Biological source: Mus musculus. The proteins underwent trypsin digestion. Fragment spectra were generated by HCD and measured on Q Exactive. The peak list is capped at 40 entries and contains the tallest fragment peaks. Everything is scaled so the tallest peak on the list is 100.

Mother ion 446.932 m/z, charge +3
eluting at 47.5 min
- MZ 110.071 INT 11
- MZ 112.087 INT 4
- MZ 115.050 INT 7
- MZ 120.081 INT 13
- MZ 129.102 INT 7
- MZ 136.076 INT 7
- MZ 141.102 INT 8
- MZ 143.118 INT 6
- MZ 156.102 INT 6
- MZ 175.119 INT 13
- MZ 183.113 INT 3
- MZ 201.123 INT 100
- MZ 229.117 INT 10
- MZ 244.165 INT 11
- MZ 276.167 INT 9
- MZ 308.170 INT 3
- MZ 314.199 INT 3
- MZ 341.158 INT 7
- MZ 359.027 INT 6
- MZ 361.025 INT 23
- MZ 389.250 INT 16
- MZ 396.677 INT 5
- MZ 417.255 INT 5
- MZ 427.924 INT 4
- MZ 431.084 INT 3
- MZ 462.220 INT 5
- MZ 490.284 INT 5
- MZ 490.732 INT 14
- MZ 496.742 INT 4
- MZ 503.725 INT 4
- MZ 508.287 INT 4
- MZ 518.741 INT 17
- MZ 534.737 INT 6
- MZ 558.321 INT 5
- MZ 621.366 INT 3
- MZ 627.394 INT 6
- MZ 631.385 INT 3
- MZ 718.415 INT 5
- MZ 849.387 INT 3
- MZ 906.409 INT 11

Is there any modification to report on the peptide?
Yes, report a diglycine remnant of ubiquitin on K8.

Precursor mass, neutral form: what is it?
1337.774 Da, which is the difference m/z − 1.00728 multiplied by 3.

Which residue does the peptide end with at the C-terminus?
Residue: arginine (R).

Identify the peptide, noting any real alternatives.
GLHTVLSK[+114.0429]LTR (very strong, 99%)

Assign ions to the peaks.
175.119: y1, 276.167: y2, 389.250: y3, 631.385: y4, 718.415: y5, 427.924: y10 3+, 308.170: b3, 508.287: b5, 621.366: b6, 143.118: a2, 110.071: Imm-H, 112.087: Imm-R-NH3